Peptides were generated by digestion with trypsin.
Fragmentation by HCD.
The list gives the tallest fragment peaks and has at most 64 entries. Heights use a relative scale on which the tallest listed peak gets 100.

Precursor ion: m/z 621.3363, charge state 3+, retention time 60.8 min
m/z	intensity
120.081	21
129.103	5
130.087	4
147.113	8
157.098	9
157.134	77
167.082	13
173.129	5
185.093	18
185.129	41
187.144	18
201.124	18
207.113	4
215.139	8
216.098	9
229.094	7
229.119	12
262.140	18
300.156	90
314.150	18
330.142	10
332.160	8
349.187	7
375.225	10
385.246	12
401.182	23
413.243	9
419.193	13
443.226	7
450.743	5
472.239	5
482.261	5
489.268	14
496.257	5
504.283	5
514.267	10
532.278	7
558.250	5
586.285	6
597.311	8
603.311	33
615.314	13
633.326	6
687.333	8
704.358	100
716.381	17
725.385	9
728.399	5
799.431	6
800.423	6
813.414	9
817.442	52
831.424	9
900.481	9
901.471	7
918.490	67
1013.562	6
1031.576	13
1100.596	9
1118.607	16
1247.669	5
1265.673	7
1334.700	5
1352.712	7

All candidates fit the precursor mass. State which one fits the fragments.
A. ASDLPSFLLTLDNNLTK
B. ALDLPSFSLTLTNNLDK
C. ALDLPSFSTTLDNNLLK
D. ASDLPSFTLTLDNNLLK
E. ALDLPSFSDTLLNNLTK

Answer: B
The counts of b and y ions that match are 6 for A, 17 for B, 12 for C, 3 for D and 10 for E.

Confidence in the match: 0.99
Peaks accounted for: [(147.113, "y1 +K"), (262.140, "y2 +D"), (375.225, "y3 +L"), (489.268, "y4 +N"), (603.311, "y5 +N"), (704.358, "y6 +T"), (817.442, "y7 +L"), (918.490, "y8 +T"), (1031.576, "y9 +L"), (1118.607, "y10 +S"), (1265.673, "y11 +F"), (1352.712, "y12 +S"), (725.385, "y13++ +P"), (185.129, "b2 +AL"), (300.156, "b3 +D"), (413.243, "b4 +L"), (831.424, "b8"), (129.103, "y1-H2O"), (130.087, "y1-NH3"), (472.239, "y4-NH3"), (586.285, "y5-NH3"), (687.333, "y6-NH3"), (799.431, "y7-H2O"), (800.423, "y7-NH3"), (900.481, "y8-H2O"), (901.471, "y8-NH3"), (450.743, "y8-H2O++"), (1013.562, "y9-H2O"), (1100.596, "y10-H2O"), (1247.669, "y11-H2O"), (1334.700, "y12-H2O"), (716.381, "y13-H2O++"), (813.414, "b8-H2O"), (157.134, "a2"), (385.246, "a4"), (157.098, "internal PS-CO"), (167.082, "internal PS-H2O"), (173.129, "internal SL-CO"), (185.093, "internal PS"), (187.144, "internal LT-CO"), (201.124, "internal SL"), (215.139, "internal LT"), (216.098, "internal TN"), (229.094, "internal NN"), (229.119, "internal LD"), (314.150, "internal PSF-H2O"), (330.142, "internal TNN"), (332.160, "internal PSF"), (419.193, "internal PSFS"), (443.226, "internal LTNN"), (532.278, "internal PSFSL"), (633.326, "internal PSFSLT"), (120.081, "Imm-F")]